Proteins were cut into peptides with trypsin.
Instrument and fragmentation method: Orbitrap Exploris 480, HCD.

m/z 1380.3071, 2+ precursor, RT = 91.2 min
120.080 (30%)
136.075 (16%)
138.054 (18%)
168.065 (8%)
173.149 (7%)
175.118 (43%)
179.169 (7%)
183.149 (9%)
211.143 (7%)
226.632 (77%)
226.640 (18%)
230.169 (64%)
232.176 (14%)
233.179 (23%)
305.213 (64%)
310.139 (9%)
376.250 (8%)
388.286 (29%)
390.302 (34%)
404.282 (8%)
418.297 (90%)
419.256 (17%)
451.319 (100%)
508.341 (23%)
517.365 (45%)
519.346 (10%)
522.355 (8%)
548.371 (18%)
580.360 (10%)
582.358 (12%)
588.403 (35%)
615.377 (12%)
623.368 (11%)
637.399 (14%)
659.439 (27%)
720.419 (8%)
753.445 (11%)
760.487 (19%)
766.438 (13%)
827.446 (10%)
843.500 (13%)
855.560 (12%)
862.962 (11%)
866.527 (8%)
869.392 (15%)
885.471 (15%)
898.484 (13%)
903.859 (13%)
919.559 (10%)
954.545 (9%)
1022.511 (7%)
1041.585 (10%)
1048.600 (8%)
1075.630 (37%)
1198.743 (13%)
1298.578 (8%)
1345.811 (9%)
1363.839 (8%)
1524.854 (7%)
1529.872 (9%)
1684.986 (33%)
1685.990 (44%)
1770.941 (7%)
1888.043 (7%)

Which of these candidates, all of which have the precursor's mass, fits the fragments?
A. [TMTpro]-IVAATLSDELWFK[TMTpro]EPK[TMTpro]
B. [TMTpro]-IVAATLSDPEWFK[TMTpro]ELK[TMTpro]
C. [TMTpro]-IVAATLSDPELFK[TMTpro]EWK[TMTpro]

Candidate C, [TMTpro]-IVAATLSDPELFK[TMTpro]EWK[TMTpro].

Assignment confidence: near certain, 99%
Peak identities: [(451.319, "y1"), (637.399, "y2"), (766.438, "y3"), (1198.743, "y4"), (1345.811, "y5"), (1684.986, "y8"), (418.297, "b1"), (517.365, "b2"), (588.403, "b3"), (659.439, "b4"), (760.487, "b5"), (1075.630, "b8"), (855.560, "b6-H2O"), (390.302, "a1"), (919.559, "int. PELFK[TMTpro]"), (1048.600, "int. PELFK[TMTpro]E"), (120.080, "F immonium"), (305.213, "tag ion"), (1685.990, "y8 13C")]